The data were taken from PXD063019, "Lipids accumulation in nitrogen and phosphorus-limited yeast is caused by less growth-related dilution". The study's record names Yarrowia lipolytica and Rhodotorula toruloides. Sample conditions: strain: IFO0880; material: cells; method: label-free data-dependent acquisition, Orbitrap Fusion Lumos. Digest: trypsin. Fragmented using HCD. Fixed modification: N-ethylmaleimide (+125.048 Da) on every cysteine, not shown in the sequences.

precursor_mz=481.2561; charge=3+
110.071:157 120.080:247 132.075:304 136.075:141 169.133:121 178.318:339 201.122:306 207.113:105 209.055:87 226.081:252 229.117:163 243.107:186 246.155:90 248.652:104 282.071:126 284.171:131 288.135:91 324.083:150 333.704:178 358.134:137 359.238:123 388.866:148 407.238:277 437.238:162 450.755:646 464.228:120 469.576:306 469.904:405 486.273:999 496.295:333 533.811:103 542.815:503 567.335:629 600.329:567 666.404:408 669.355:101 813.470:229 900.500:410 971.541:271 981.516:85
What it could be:
#1 NQDIASFVAHLAR, 0.99
Molecular formula: C63H100N20O19 | Precursor error: -0.6 ppm | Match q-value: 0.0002 | Precursor neutral mass: 1440.746 Da
Matched peaks: 486.273 y9 2+; 450.755 y8 2+; 567.335 y5; 600.329 y11 2+; 542.815 y10 2+; 900.500 y8; 666.404 y6; 496.295 y4; 201.122 int. DI-CO; 407.238 y7 2+; 971.541 y9; 226.081 b2-NH3; 120.080 Imm-F; 813.470 y7; 243.107 b2; 333.704 y6 2+; 229.117 int. DI; 110.071 Imm-H; 358.134 b3; 284.171 y5 2+; 359.238 y3; 248.652 y4 2+; 533.811 y10-H2O 2+; 246.155 y2